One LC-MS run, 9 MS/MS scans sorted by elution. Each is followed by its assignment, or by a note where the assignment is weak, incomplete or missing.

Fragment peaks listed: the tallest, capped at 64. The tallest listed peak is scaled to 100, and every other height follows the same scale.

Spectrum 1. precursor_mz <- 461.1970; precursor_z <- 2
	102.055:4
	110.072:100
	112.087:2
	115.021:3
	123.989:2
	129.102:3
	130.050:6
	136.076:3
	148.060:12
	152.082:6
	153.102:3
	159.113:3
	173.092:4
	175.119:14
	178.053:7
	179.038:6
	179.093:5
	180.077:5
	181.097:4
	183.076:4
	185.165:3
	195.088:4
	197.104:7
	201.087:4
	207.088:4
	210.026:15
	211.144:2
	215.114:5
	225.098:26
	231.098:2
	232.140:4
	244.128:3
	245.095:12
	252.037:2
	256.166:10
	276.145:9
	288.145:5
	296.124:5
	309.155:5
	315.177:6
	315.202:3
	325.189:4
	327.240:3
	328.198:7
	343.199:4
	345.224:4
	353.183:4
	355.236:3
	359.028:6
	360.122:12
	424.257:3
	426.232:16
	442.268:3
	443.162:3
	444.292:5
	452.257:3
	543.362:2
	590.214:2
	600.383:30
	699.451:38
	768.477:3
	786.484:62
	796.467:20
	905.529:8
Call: unknown

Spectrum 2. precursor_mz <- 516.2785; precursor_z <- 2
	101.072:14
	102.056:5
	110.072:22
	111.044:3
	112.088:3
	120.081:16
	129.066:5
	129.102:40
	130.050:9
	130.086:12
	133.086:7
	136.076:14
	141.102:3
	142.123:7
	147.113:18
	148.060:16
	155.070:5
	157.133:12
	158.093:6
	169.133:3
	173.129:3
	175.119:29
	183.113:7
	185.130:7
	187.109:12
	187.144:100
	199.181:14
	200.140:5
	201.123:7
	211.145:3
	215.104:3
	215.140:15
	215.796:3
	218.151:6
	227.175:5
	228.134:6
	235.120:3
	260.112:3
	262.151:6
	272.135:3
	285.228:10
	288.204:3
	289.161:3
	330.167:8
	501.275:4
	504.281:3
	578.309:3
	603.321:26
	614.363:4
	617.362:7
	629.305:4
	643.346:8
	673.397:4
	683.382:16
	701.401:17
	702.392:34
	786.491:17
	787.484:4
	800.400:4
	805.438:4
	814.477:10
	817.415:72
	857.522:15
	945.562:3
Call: unidentified

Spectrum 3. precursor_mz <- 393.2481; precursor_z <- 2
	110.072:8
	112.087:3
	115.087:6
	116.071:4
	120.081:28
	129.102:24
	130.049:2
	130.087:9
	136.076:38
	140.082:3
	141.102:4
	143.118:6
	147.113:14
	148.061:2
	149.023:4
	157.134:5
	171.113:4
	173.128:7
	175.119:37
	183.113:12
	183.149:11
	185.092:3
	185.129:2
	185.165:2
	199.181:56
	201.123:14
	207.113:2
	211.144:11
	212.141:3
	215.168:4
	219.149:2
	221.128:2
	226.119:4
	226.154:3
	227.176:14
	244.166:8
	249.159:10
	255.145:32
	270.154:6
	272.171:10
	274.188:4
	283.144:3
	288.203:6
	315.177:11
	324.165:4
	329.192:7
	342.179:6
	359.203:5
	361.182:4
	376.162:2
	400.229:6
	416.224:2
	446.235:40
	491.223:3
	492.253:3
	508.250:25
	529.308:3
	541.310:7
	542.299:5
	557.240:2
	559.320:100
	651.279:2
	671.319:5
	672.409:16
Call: LLLSSPR, 90%; or IILSSPR, 5%
Modified residues: none
Residues whose order the peaks leave open: none
Fragment assignments (first sequence): 559.320 y5, 199.181 a2, 446.235 y4, 175.119 y1, 255.145 y2-17, 672.409 y6, 227.176 b2, 201.123 int(LS), 183.113 int(LS-18), 272.171 y2, 541.310 y5-18, 173.128 int(LS-28), 342.179 y3-17, 359.203 y3, 542.299 y5-17, 112.087 imm(R-17), 185.092 int(SP)

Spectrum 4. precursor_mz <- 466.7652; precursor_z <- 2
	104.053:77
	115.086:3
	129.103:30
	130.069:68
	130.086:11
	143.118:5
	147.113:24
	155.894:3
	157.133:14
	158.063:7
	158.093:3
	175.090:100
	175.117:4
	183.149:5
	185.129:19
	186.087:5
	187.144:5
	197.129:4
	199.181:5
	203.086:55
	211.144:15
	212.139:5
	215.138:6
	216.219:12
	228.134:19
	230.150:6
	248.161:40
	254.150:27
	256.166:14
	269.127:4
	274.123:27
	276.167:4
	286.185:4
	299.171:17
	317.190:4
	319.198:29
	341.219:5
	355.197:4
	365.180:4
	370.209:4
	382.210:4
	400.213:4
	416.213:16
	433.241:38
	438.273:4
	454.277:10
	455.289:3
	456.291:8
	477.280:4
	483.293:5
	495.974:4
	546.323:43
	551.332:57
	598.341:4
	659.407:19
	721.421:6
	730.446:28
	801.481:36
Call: MAALAAGISK, 80%
Fragment assignments: 175.090 a2, 104.053 imm(M), 203.086 b2, 546.323 y6, 801.481 y9, 129.103 y1-18, 730.446 y8, 274.123 b3, 147.113 y1, 185.129 int(AL), 659.407 y7, 157.133 int(AL-28), 256.166 int(AAL), 130.086 y1-17

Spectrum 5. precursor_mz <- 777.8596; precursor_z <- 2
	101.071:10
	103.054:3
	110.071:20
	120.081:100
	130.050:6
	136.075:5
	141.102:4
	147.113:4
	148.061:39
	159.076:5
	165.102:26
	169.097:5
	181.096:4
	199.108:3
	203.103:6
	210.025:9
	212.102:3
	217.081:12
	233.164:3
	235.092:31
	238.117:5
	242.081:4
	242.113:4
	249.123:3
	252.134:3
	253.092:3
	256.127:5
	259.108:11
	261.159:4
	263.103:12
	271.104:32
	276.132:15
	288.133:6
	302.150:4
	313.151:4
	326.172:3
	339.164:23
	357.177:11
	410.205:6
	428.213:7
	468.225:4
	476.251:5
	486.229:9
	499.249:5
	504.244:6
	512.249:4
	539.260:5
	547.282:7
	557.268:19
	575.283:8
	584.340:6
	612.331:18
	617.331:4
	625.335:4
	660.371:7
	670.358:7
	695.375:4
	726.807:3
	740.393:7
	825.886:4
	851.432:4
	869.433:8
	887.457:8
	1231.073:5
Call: no confident match

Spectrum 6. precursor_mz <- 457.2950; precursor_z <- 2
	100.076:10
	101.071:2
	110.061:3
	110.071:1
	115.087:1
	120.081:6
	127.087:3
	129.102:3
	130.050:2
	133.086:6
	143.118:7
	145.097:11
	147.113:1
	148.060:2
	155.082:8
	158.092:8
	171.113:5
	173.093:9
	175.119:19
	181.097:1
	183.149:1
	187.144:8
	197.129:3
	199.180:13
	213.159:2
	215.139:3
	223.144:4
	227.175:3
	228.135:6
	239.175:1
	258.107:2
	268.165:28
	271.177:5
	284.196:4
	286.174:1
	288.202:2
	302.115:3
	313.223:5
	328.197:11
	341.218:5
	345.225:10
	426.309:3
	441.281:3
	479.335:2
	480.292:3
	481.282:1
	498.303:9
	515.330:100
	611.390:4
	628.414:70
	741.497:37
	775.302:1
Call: ATIGALVLR, 55%
Fragment assignments: 628.414 y6, 741.497 y7, 268.165 b3-18, 175.119 y1, 145.097 a2, 173.093 b2, 155.082 b2-18, 158.092 y1-17, 187.144 int(TI-28), 143.118 int(IG-28), 171.113 int(IG), 341.218 int(GALV), 271.177 y2-17, 284.196 int(ALV), 611.390 y6-17, 197.129 int(TI-18), 215.139 int(TI), 288.202 y2, 213.159 int(LV), 286.174 b3

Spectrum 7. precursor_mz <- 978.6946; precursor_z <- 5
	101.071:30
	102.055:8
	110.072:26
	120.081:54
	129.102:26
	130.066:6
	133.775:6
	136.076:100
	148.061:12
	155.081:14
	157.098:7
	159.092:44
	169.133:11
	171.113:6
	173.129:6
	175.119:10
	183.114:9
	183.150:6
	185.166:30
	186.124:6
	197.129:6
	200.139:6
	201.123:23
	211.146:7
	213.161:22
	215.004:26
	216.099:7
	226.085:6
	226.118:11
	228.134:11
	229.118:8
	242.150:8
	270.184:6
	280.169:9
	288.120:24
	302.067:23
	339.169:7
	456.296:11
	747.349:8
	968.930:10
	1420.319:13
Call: unassigned

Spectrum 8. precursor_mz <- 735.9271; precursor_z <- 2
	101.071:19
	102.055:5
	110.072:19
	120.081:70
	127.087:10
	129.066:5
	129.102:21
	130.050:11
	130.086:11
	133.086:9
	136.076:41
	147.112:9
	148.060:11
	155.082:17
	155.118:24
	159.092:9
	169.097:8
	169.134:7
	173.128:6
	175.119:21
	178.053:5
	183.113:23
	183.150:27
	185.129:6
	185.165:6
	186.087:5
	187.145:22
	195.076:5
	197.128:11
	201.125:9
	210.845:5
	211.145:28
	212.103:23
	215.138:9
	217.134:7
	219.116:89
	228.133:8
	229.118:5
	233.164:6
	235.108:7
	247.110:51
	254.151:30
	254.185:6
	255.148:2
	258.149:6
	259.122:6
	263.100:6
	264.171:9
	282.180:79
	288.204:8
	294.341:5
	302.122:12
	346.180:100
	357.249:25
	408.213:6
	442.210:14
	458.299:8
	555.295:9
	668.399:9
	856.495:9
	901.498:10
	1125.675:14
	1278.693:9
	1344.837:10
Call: no peptide assigned

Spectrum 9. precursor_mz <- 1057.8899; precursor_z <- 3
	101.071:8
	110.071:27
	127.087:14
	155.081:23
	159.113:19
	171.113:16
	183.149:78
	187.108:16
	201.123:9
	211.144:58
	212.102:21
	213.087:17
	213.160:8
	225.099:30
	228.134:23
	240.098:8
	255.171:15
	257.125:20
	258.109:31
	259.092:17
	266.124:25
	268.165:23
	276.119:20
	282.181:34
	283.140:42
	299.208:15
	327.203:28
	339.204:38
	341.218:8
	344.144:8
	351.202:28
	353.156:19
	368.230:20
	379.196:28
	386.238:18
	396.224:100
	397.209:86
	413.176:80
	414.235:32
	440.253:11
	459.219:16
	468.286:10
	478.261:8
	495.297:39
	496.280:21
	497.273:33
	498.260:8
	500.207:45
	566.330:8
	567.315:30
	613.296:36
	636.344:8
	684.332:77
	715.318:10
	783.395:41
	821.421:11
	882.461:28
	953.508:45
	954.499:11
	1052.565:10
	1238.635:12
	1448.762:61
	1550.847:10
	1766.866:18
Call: unknown

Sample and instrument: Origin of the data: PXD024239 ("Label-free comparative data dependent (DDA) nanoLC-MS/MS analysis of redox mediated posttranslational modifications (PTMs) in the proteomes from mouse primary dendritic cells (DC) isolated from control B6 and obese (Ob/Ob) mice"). Source organism: Mus musculus. Cleaved with trypsin. Tandem mass spectra were obtained on Q Exactive HF.